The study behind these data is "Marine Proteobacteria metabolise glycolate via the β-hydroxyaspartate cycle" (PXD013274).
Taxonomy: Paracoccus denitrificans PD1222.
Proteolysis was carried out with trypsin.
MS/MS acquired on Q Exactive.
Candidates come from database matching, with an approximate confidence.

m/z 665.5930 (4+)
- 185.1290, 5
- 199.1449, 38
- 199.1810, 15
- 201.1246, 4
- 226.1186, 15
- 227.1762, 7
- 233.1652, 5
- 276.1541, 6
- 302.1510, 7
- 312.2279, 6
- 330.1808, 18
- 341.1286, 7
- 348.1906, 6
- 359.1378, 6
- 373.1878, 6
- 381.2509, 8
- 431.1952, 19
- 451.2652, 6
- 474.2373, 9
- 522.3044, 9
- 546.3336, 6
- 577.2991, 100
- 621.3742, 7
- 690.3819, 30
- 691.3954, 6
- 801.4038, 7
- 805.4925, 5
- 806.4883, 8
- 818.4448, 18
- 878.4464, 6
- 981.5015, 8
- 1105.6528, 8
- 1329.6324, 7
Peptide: VVLFSLPGAFTPTC(cam)STYQLPGFEK 0.90
Mods: carbamidomethylation on C14 | Calculated monoisotopic mass: 2658.3404 Da | Error: +1.0 ppm | Share of listed intensity explained: 77% | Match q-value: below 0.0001 | Protein match: Glutathione-dependent peroxiredoxin (Pden_1377, A1B1T4) | Residues: 49-72 | Species: Paracoccus denitrificans
What each peak is:
- 185.1290, 5 [unknown]
- 199.1449, 38 [b(2)]
- 199.1810, 15 [unknown]
- 201.1246, 4 [internal-SL]
- 226.1186, 15 [internal-PGA]
- 227.1762, 7 [unknown]
- 233.1652, 5 [unknown]
- 276.1541, 6 [y(2)]
- 302.1510, 7 [internal-PGF]
- 312.2279, 6 [b(3)]
- 330.1808, 18 [internal-LFS-H2O]
- 341.1286, 7 [internal-PTC(cam)-H2O]
- 348.1906, 6 [internal-LFS]
- 359.1378, 6 [internal-PTC(cam)]
- 373.1878, 6 [internal-PGAF]
- 381.2509, 8 [unknown]
- 431.1952, 19 [internal-PGFE]
- 451.2652, 6 [unknown]
- 474.2373, 9 [internal-PGAFT]
- 522.3044, 9 [unknown]
- 546.3336, 6 [b(5)]
- 577.2991, 100 [y(5)]
- 621.3742, 7 [unknown]
- 690.3819, 30 [y(6)]
- 691.3954, 6 [unknown]
- 801.4038, 7 [y(7)-NH3]
- 805.4925, 5 [unknown]
- 806.4883, 8 [unknown]
- 818.4448, 18 [y(7)]
- 878.4464, 6 [unknown]
- 981.5015, 8 [y(8)]
- 1105.6528, 8 [unknown]
- 1329.6324, 7 [y(11)]